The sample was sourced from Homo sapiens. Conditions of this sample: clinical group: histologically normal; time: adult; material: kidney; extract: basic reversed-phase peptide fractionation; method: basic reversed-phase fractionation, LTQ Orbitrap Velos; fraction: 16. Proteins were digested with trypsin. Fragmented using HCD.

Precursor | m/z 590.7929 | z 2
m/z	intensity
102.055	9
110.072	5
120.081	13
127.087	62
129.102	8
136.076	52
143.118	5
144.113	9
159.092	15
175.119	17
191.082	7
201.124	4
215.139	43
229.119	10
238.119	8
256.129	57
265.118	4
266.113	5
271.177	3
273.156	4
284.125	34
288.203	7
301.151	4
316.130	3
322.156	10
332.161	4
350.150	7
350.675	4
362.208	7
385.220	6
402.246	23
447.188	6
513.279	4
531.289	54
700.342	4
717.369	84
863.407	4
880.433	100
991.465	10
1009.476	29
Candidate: (+43.01)-KEYWENLR
Reliability: near certain
Other candidates: none found
Elemental formula: C53H77N15O16 | Calculated mass: 1179.5673 Da | Error: +3.4 ppm | Explained intensity: 67% | Bonds covered: 7 of 7 | Order not shown by the fragments: none
Fragment matches:
102.055	9	Imm-E
110.072	5	unassigned
120.081	13	unassigned
127.087	62	unassigned
129.102	8	unassigned
136.076	52	Imm-Y
143.118	5	unassigned
144.113	9	a1+
159.092	15	Imm-W
175.119	17	y1+
191.082	7	unassigned
201.124	4	unassigned
215.139	43	unassigned
229.119	10	unassigned
238.119	8	unassigned
256.129	57	unassigned
265.118	4	unassigned
266.113	5	unassigned
271.177	3	y2-NH3+
273.156	4	a2+
284.125	34	b2-NH3+
288.203	7	y2+
301.151	4	b2+
316.130	3	int. WE
322.156	10	int. YW-CO
332.161	4	unassigned
350.150	7	int. YW
350.675	4	y5-NH3++
362.208	7	unassigned
385.220	6	y3-NH3+
402.246	23	y3+
447.188	6	unassigned
513.279	4	y4-H2O+
531.289	54	y4+
700.342	4	y5-NH3+
717.369	84	y5+
863.407	4	y6-NH3+
880.433	100	y6+
991.465	10	y7-H2O+
1009.476	29	y7+